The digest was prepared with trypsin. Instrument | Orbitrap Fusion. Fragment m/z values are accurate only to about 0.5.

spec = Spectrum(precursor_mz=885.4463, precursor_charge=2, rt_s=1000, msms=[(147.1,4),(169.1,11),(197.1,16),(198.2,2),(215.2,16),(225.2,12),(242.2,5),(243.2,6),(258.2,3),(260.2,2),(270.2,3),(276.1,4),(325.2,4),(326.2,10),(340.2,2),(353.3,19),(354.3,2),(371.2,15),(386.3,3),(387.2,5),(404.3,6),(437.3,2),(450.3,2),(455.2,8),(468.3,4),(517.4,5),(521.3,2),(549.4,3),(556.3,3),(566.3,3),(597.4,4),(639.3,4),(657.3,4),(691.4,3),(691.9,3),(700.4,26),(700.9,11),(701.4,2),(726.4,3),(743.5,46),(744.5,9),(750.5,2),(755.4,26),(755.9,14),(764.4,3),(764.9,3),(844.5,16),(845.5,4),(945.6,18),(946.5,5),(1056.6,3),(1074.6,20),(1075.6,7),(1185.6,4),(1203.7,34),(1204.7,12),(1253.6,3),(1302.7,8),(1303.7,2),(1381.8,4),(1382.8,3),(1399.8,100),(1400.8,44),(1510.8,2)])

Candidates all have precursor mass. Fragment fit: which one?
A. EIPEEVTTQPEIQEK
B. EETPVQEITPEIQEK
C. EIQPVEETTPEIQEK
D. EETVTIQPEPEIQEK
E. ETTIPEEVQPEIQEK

C, peptide EIQPVEETTPEIQEK. The counts of b and y ions that match are 9 for A, 10 for B, 17 for C, 8 for D and 6 for E.

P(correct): 0.99
Fragment ions: 147.1: y1; 215.2: a2; 225.2: b2-H2O; 243.2: b2; 258.2: y2-H2O; 276.1: y2; 353.3: b3-H2O; 371.2: b3; 386.3: y3-H2O; 387.2: y3-NH3; 404.3: y3; 450.3: b4-H2O; 468.3: b4; 517.4: y4; 549.4: b5-H2O; 691.4: y12-H2O 2+; 700.4: y12 2+; 726.4: y6-NH3; 743.5: y6; 744.5: y6 isotope; 755.4: y13-H2O 2+; 764.4: y13 2+; 844.5: y7; 845.5: y7 isotope; 945.6: y8; 946.5: y8 isotope; 1056.6: y9-H2O; 1074.6: y9; 1075.6: y9 isotope; 1185.6: y10-H2O; 1203.7: y10; 1204.7: y10 isotope; 1253.6: b11; 1302.7: y11; 1303.7: y11 isotope; 1381.8: y12-H2O; 1399.8: y12; 1400.8: y12 isotope; 1510.8: y13-NH3